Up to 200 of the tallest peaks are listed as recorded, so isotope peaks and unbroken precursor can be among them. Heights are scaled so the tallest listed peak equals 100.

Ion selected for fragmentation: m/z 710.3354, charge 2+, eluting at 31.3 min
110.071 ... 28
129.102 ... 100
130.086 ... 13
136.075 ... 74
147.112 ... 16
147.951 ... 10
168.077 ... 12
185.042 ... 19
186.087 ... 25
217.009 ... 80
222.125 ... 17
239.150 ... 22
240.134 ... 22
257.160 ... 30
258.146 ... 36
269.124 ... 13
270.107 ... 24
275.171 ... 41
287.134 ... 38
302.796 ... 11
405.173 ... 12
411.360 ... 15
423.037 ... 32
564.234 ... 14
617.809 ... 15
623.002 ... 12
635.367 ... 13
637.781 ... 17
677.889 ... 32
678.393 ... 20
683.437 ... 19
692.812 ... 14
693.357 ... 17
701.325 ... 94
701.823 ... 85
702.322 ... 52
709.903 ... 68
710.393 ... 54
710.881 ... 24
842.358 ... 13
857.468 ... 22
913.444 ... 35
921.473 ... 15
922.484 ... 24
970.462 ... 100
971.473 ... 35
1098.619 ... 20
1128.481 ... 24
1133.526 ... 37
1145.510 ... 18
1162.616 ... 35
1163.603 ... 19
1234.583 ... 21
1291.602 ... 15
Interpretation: QGTYGGYFRDQK (confidence 0.99)
Modified residues: none | Elemental formula: C63H90N18O20 | Precursor mass error: -1.1 ppm | Share of listed intensity explained: 59% | Protein match: Eukaryotic translation initiation factor 3 subunit C (Eif3c, Q8R1B4) | Location: 876-887 | Organism: Mus musculus | Neutral mass: 1418.656 Da
Assignments: y1-H2O 129.102, y1-NH3 130.086, immonium Y 136.075, y1 147.112, b2-H2O 168.077, b2 186.087, y2-H2O 257.160, y2-NH3 258.146, b3-H2O 269.124, b3-NH3 270.107, y2 275.171, b3 287.134, b6 564.234, y11-NH3 2+ 637.781, y5 693.357, parent-H2O 2+ 701.325, parent-H2O 2+ iso1 701.823, parent-H2O 2+ iso2 702.322, y7 913.444, y8 970.462, y8 iso1 971.473, b10-NH3 1128.481, y9 1133.526, b10 1145.510, y10 1234.583, y11 1291.602

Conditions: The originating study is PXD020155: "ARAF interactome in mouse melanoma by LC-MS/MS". Sampled organism(s): Mus musculus. Recorded for this sample: strain: NRAS-mutated mouse melanoma cells; material: cultured melanoma cells; medium: HAM F-12 with 10% fetal bovine serum; extract: anti-ARAF immunoprecipitation, on-bead tryptic digest. Digestion protease: trypsin. The peptide ions were fragmented by HCD; the mass spectrometer was Q Exactive HF-X.